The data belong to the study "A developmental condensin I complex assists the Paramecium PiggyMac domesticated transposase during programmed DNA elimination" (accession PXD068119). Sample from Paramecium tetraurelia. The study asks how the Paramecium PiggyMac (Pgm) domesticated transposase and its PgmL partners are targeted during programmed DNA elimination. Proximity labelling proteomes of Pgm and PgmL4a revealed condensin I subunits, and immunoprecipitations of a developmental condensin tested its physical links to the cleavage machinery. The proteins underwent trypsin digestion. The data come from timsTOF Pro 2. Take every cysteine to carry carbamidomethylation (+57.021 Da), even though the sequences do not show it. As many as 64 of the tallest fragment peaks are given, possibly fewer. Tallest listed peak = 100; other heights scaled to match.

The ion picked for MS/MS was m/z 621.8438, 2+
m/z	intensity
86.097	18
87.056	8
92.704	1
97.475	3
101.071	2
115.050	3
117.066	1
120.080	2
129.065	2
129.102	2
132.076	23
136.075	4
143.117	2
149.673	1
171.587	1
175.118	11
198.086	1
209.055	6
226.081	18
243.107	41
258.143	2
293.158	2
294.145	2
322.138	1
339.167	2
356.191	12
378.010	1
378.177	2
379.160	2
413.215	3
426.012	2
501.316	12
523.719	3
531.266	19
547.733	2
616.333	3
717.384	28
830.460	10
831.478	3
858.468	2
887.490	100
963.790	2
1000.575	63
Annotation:
* 887.490 = y8
* 1000.575 = y9
* 243.107 = b2
* 717.384 = y6
* 226.081 = b2-NH3
* 86.097 = imm L/I
* 501.316 = y4
* 356.191 = b3
* 175.118 = y1
* 830.460 = y7
* 87.056 = a1
* 413.215 = b4
* 616.333 = y5
* 101.071 = imm Q
* 339.167 = b3-NH3
Leading candidate: NQLGITDNLVR - 99%
PTMs: none
Chemical formula: C52H91N17O18
Cleavages seen: 7 of 10
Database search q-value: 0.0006
Precursor neutral mass: 1241.673 Da
Order not fixed by the main ion series: N1-Q2, N8-V10